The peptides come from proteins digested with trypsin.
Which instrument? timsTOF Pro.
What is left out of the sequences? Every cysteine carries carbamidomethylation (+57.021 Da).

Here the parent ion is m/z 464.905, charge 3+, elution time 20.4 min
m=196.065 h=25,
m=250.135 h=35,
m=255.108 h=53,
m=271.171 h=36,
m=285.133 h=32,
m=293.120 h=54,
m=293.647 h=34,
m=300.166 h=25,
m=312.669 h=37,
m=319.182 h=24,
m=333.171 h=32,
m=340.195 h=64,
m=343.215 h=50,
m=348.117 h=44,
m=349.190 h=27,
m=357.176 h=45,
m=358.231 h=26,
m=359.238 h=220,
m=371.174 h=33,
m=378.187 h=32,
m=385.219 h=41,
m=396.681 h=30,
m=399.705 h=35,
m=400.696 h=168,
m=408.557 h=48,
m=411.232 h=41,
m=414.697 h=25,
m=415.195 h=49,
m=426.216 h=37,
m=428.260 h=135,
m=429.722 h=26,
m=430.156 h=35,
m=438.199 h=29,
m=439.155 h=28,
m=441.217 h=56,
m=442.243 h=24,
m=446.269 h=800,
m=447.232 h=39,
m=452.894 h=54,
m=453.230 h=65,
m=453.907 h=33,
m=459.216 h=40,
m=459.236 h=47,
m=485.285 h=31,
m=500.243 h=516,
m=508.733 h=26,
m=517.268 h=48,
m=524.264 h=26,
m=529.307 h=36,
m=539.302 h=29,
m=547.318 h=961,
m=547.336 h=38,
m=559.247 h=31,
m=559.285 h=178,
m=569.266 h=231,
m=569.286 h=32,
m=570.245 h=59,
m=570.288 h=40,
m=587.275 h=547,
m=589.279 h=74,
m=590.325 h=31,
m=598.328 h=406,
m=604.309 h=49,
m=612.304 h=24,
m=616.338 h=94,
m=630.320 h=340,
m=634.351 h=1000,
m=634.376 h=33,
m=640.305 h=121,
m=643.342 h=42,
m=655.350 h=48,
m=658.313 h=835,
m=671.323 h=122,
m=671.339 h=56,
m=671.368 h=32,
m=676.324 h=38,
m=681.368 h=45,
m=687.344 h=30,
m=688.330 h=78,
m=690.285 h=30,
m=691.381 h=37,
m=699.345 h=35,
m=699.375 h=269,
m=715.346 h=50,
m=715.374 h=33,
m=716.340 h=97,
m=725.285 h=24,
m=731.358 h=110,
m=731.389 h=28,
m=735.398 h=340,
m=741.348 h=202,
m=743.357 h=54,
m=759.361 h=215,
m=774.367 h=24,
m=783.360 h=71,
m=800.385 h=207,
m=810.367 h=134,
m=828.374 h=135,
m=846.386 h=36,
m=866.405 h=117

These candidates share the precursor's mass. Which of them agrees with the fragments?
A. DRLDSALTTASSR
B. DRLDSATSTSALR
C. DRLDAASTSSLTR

Candidate B.

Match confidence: 99%
Identified fragments:
* 255.11 = b2-NH3
* 271.17 = y2-NH3
* 285.13 = b5-H2O 2+
* 359.24 = y3
* 371.17 = b7-H2O 2+
* 385.22 = b3
* 414.70 = b8-H2O 2+
* 428.26 = y4-H2O
* 446.27 = y4
* 447.23 = y9 2+
* 459.24 = precursor-NH3 3+
* 500.24 = b4
* 508.73 = b10-H2O 2+
* 529.31 = y5-H2O
* 547.32 = y5
* 569.27 = b5-H2O
* 570.25 = b5-NH3
* 587.28 = b5
* 616.34 = y6-H2O
* 630.32 = a6
* 634.35 = y6
* 640.31 = b6-H2O
* 658.31 = b6
* 735.40 = y7
* 741.35 = b7-H2O
* 759.36 = b7
* 828.37 = b8-H2O
* 846.39 = b8